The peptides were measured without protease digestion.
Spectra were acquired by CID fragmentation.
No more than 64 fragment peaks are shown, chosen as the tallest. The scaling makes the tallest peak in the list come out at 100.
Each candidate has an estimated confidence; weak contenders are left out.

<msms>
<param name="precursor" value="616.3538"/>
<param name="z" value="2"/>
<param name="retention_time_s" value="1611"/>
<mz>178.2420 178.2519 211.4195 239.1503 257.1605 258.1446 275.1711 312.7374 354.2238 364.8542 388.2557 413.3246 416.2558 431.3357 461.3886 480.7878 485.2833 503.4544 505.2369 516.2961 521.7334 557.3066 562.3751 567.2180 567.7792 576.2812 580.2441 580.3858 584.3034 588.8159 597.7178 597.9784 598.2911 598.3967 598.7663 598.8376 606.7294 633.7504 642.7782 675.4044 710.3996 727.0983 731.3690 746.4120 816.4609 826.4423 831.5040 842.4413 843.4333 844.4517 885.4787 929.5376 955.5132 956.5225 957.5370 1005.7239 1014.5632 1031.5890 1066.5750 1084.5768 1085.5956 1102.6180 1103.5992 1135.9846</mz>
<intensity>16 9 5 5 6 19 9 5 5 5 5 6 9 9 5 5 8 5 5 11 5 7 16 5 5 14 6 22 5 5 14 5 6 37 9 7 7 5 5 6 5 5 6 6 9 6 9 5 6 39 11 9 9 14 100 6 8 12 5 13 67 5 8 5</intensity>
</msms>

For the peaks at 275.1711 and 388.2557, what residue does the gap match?
The two peaks differ by 113.0846; this matches leucine or isoleucine (L/I), residue mass 113.0841.

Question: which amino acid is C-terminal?
K, lysine.

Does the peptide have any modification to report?
No reportable modification.

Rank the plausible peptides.
SLAERSSLLQK
Reliability: very high

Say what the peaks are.
y2-H2O+ at 257.1605, y2-NH3+ at 258.1446, y2+ at 275.1711, y3+ at 388.2557, y7++ at 416.2558, y9++ at 516.2961, b5+ at 557.3066, y6+ at 675.4044, b7+ at 731.3690, a8+ at 816.4609, b8-H2O+ at 826.4423, y7+ at 831.5040, b8+ at 844.4517, a9+ at 929.5376, b9+ at 957.5370, y9-NH3+ at 1014.5632, y9+ at 1031.5890, b10+ at 1085.5956

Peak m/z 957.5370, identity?
What appears at m/z 957.5370 is b9+, namely the first 9 residues (SLAERSSLL), charge 1+.

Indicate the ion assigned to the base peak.
m/z 957.5370 is labelled b9+, which refers to the first 9 residues (SLAERSSLL), charge 1+.

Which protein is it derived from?
Microtubule-actin cross-linking factor 1, isoforms 1/2/3/4/5 (MACF1, Q9UPN3), residues 4099 to 4109.